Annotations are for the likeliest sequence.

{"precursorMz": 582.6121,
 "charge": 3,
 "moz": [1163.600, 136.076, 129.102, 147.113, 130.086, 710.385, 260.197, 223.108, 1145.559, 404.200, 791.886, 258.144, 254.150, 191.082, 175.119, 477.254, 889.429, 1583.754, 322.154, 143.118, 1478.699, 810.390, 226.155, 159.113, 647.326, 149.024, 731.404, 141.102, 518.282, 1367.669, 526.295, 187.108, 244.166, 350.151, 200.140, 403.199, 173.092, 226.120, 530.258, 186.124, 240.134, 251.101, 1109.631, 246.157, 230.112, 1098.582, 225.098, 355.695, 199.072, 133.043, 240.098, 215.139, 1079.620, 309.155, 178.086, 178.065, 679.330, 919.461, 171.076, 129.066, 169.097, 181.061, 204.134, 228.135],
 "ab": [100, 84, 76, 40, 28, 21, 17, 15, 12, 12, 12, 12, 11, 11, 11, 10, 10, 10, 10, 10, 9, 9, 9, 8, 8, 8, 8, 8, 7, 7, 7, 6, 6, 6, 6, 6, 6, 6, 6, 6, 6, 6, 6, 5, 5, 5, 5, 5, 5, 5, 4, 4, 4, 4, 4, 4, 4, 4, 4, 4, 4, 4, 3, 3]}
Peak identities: y1-H2O = 129.102, y1-NH3 = 130.086, immonium Y = 136.076, y1 = 147.113, a2 = 223.108, b2 = 251.101, y2 = 260.197, y4 = 518.282, y5 = 647.326, y12++ = 791.886, y6 = 810.390, y10 = 1367.669, y11-NH3 = 1478.699
Rank 1: YSQKEDK(cam)YEEEIK
Reliability: 0.25
Other contenders: YSQKED(cam)KYEEEIK (confidence 0.20); YSQK(cam)EDKYEEEIK (confidence 0.15); YSQKE(cam)DKYEEEIK (confidence 0.15); anything else (confidence 0.25)
The doubt is over which residue is modified.
Precursor neutral mass: 1744.814 Da

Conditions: Taxon: Mus musculus. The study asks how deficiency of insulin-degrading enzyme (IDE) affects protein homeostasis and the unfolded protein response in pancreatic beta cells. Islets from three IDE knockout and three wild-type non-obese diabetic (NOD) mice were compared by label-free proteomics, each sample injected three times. Recorded for this sample: strain: NOD; material: pancreatic islets. Digestion of the proteins employed trypsin. The instrument used was timsTOF. Fragment peaks have been charge-reduced to 1+ wherever their charge could be determined.